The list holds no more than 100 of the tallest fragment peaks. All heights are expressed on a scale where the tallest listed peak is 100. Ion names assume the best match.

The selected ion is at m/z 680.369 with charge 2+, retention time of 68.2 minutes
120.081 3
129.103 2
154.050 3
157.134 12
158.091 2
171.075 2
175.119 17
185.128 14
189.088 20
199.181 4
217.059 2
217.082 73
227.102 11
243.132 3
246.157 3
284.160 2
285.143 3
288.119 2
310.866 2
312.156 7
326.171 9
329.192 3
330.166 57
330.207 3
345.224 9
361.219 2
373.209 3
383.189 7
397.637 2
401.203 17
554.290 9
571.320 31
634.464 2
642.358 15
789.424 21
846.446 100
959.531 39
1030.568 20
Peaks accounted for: [(175.12, "y1"), (789.42, "y6"), (846.45, "y7"), (959.53, "y8"), (1030.57, "y9"), (330.17, "b3"), (401.20, "b4"), (158.09, "y1-NH3"), (312.16, "b3-H2O"), (383.19, "b4-H2O"), (373.21, "a4"), (157.13, "int(AL-CO)"), (185.13, "int(AL)"), (189.09, "int(TD-CO)"), (217.08, "int(TD)"), (288.12, "int(TDA)")]
Ranking: {"ITDALGRTEEVR": "80%"}
Observed mass: 1358.723 Da

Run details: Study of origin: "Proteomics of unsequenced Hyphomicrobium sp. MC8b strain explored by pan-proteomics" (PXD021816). Source species: Hyphomicrobium sp. MC8b. The sample: strain: MC8b; material: cells; medium: mineral minimal medium; time: exponential phase; genome: PRJEB40967. Cleavage enzyme: trypsin. Instrument for these spectra: Q Exactive HF.